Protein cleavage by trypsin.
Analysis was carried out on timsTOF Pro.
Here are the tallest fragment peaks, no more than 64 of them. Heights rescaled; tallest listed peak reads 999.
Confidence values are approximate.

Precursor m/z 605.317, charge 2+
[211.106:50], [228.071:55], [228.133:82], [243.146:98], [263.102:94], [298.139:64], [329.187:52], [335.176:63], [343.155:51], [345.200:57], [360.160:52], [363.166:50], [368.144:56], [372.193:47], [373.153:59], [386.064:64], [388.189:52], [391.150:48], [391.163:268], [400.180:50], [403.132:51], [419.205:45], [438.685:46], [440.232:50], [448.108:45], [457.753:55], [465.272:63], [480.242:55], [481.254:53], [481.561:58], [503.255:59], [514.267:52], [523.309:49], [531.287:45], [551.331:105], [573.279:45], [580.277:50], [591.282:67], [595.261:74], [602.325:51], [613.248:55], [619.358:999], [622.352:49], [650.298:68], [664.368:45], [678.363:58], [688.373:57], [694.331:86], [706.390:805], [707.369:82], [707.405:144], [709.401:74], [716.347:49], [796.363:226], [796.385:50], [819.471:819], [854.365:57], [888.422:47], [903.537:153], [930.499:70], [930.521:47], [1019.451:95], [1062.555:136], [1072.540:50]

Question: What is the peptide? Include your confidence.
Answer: FDQLSPSFLR (confident, 99%)

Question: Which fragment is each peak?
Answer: y5 = 619.358; y7 = 819.471; y6 = 706.390; b3 = 391.163; y9 = 1062.555; b2 = 263.102; y8-NH3 = 930.499; b5 = 591.282; y8-H2O^2 = 465.272; b3-H2O = 373.153; y6-H2O = 688.373; y5-NH3 = 602.325; a3 = 363.166